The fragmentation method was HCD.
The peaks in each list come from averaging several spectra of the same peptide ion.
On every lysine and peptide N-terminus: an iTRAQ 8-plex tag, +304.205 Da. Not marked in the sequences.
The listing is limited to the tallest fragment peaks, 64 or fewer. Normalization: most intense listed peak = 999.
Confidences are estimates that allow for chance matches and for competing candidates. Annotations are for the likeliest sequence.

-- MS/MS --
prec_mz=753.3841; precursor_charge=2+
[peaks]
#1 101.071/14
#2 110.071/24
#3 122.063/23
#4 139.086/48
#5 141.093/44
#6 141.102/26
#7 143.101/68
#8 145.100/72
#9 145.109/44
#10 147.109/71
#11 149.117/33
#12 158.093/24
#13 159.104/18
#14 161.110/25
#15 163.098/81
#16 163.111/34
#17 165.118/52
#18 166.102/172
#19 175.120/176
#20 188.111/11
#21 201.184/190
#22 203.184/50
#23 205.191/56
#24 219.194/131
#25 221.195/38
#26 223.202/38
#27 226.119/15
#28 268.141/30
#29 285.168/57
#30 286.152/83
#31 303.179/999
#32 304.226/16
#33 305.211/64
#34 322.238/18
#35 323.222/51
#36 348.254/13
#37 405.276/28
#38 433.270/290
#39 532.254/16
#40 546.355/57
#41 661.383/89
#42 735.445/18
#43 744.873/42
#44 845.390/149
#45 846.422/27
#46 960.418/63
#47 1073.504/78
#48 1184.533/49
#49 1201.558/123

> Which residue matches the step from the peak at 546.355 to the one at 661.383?
A difference of 115.028 is observed; it matches aspartate (D), residue mass 115.027.

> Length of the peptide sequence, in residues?
11 residues long.

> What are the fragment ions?
175.12 y1, 303.18 y2, 532.25 y5, 845.39 y8, 960.42 y9, 1073.50 y10, 433.27 b1, 546.36 b2, 661.38 b3, 158.09 y1-NH3, 285.17 y2-H2O, 286.15 y2-NH3, 405.28 a1, 744.87 parent-NH3²⁺, 101.07 Q immonium, 305.21 tag ion

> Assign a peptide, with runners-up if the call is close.
#1 QIDANQGGN[Deamidated]QR, 0.99

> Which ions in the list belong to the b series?
b1, b2 and b3.

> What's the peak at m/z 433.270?
The peak at m/z 433.270 comes from b1, that is, the first residue (Q), charge 1+.

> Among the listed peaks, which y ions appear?
y1, y2, y5, y8, y9 and y10.